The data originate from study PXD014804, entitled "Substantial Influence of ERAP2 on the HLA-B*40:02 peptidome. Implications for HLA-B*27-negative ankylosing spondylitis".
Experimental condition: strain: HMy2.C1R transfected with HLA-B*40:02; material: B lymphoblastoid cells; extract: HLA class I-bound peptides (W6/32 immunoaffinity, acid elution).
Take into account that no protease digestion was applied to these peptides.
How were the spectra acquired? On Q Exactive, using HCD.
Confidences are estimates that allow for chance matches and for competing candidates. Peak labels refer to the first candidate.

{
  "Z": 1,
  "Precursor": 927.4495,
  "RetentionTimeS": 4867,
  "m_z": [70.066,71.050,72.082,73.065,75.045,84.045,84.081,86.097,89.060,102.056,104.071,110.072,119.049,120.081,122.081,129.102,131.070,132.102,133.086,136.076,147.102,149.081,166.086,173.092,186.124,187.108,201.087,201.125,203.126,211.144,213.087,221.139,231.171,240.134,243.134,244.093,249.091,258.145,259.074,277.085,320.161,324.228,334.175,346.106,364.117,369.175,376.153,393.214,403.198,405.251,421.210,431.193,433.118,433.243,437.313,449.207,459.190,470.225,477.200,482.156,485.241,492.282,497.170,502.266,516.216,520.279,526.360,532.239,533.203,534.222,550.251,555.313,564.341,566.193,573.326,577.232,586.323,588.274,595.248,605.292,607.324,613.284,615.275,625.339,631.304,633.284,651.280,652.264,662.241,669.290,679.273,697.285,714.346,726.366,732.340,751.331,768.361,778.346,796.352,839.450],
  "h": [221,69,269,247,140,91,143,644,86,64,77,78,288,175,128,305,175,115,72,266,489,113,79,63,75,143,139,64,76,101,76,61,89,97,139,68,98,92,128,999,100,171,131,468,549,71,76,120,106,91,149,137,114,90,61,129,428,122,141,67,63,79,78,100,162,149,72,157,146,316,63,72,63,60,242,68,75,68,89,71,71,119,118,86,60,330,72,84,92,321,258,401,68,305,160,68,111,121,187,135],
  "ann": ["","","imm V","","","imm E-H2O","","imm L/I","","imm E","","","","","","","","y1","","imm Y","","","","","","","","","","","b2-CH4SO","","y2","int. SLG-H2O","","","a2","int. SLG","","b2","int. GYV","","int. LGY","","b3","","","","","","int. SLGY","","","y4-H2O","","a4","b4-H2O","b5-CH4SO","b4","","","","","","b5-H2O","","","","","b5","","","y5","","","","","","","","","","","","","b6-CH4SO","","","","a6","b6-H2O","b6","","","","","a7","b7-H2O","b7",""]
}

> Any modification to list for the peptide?
Yes. Mods: oxidation on M1.

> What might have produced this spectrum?
M(ox)ESLGYVL (almost certain)